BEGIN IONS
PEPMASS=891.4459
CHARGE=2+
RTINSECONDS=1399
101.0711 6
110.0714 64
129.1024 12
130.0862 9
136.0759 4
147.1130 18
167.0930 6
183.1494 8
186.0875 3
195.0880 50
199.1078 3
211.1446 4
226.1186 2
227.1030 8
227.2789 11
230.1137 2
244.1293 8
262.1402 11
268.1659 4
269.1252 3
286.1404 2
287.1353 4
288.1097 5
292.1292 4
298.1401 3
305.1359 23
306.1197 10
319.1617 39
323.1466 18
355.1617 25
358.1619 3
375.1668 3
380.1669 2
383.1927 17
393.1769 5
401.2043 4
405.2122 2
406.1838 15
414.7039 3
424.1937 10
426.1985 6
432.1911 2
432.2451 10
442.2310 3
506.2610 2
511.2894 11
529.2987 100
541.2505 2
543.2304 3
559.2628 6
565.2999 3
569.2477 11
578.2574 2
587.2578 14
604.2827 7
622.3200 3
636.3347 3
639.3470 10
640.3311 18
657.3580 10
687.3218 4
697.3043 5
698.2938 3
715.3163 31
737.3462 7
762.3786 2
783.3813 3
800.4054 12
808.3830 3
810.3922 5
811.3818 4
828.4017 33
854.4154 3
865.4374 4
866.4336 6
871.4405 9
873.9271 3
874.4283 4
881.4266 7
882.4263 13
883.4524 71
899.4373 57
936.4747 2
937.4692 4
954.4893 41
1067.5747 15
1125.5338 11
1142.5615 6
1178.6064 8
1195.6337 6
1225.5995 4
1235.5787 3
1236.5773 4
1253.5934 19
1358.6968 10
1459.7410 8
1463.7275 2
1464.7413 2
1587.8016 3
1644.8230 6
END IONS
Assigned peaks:
101.0711 Q immonium
110.0714 H immonium
129.1024 y1-H2O
130.0862 y1-NH3
136.0759 Y immonium
147.1130 y1
167.0930 a2
183.1494 internal PL-CO
186.0875 internal GQ
195.0880 b2
199.1078 internal PE-CO
211.1446 internal PL
226.1186 internal QP
227.1030 internal PE
230.1137 internal QT
244.1293 y2-H2O
262.1402 y2
268.1659 internal PLG
269.1252 internal GQT-H2O
286.1404 internal LGD
287.1353 internal GQT
292.1292 internal YQ
298.1401 internal APE
305.1359 b3-H2O
306.1197 b3-NH3
319.1617 y3
323.1466 b3
355.1617 internal PEQ
375.1668 internal QTY-H2O
383.1927 internal PLGD
393.1769 internal QTY
405.2122 internal YQI
406.1838 b4-H2O
424.1937 b4
426.1985 internal APEQ
432.2451 y4
442.2310 y8^2+
506.2610 internal TYQI
511.2894 y5-H2O
529.2987 y5
559.2628 a5
565.2999 internal PEQPL
569.2477 b5-H2O
587.2578 b5
622.3200 internal PEQPLG
639.3470 y6-H2O
640.3311 y6-NH3
657.3580 y6
687.3218 a6
697.3043 b6-H2O
698.2938 b6-NH3
715.3163 b6
800.4054 a7
810.3922 b7-H2O
811.3818 b7-NH3
828.4017 b7
865.4374 y8-H2O
866.4336 y8-NH3
871.4405 a8
881.4266 b8-H2O
883.4524 y8
899.4373 b8
936.4747 y9-H2O
937.4692 y9-NH3
954.4893 y9
1067.5747 y10
1125.5338 b10
1178.6064 y11-NH3
1195.6337 y11
1225.5995 a11
1235.5787 b11-H2O
1236.5773 b11-H2O 13C
1253.5934 b11
1358.6968 y12
1459.7410 y13
1463.7275 b13
1464.7413 b13 13C
1587.8016 y14
1644.8230 y15
Ranked matches:
  HGQTYQIAPEQPLGDK (prob. 99%)
Modified residues: none
Theoretical neutral mass: 1780.8744 Da
Backbone bonds with an ion: 14 of 15
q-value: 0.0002
Measured neutral mass: 1780.877 Da

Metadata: Protein digestion was performed with trypsin. Fragmentation method: HCD.